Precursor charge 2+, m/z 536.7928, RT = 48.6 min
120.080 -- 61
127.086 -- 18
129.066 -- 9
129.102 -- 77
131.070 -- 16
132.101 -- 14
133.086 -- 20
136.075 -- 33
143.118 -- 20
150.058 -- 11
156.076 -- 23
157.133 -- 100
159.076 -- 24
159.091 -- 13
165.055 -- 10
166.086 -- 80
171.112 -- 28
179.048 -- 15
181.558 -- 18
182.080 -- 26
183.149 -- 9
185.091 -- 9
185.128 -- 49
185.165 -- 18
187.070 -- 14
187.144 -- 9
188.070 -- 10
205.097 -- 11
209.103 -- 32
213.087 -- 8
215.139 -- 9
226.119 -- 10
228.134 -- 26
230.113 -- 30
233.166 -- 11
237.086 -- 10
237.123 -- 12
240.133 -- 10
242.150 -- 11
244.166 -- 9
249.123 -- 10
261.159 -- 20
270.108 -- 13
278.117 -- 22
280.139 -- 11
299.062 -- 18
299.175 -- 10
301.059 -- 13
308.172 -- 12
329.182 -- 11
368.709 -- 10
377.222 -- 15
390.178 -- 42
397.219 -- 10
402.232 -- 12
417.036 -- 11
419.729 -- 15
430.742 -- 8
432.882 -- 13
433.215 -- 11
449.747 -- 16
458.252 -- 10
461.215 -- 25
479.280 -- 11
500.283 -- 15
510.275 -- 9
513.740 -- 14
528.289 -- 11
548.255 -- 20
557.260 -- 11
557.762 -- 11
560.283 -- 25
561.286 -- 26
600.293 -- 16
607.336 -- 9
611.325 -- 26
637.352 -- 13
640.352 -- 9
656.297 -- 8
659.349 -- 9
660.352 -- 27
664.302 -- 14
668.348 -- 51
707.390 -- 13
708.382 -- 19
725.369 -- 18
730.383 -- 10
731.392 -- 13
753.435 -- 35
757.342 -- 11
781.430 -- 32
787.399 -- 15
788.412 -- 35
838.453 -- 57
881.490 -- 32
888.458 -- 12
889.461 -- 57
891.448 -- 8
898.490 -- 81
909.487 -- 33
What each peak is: [(182.080, "y(1) +Y"), (390.178, "y(3) +HA"), (461.215, "y(4) +A"), (560.283, "y(5) +V"), (659.349, "y(6) +V"), (730.383, "y(7) +A"), (787.399, "y(8) +G"), (888.458, "y(9) +T"), (185.128, "b(2) +AL"), (157.133, "a(2)"), (528.289, "precursor-NH3++"), (136.075, "Y immonium")]
Top hit: ALTGAVVAHAY, 99%
PTMs: none; Molecular formula: C49H77N13O14; Monoisotopic mass: 1071.5713 Da; Error: -0.2 ppm; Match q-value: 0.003; Protein's organism: Homo sapiens; Order not shown by the fragments: A1-L2, H9-A10

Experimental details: In terms of species, the sample is from Homo sapiens. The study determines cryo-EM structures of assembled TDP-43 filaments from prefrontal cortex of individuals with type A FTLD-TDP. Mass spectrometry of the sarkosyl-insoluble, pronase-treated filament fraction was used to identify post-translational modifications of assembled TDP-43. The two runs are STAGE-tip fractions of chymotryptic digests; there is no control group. Digestion of the proteins employed chymotrypsin. Acquisition: HCD on Orbitrap Eclipse.